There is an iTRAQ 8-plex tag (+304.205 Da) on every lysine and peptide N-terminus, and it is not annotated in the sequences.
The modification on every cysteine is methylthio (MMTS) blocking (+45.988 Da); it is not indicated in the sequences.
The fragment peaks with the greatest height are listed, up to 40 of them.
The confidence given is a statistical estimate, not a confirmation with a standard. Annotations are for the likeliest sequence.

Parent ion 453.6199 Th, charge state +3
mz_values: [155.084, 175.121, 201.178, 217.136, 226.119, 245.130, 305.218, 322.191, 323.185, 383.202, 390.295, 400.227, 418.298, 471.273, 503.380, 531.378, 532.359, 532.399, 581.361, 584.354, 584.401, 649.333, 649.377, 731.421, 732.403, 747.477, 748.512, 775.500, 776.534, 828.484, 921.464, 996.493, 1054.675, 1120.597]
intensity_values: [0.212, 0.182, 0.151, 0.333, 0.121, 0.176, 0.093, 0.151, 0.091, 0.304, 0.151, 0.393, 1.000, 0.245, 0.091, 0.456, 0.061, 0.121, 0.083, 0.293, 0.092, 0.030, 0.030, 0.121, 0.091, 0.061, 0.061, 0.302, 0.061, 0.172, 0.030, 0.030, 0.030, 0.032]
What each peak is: y1 +R 175.121, y4 +PGA 400.227, y5 +A 471.273, y6 +L 584.354, y7 +F 731.421, y8 +P 828.484, b1 +L 418.298, b2 +L 531.378, b4 +PF 775.500, y4-NH3 383.202, a1 390.295, a2 503.380, internal PF-CO 217.136, internal APG 226.119, internal PF 245.130
Proposed sequence: LLPFLAPGAR
Confidence: 0.99
Mods: only the fixed ones; Molecular formula: C58[13C]7H107N16[15N]O14; Calculated monoisotopic mass: 1357.8389 Da; Protein match: Protein HGH1 homolog (HGH1, Q9BTY7); Position in protein: 25-34; Residues the ladder does not order: P7-A9

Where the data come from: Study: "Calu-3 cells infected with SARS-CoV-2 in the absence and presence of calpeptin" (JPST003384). Species of origin: Homo sapiens. Conditions of this sample: strain: Calu-3; material: cells. Cleaved with trypsin. Analysis was carried out on TripleTOF 5600.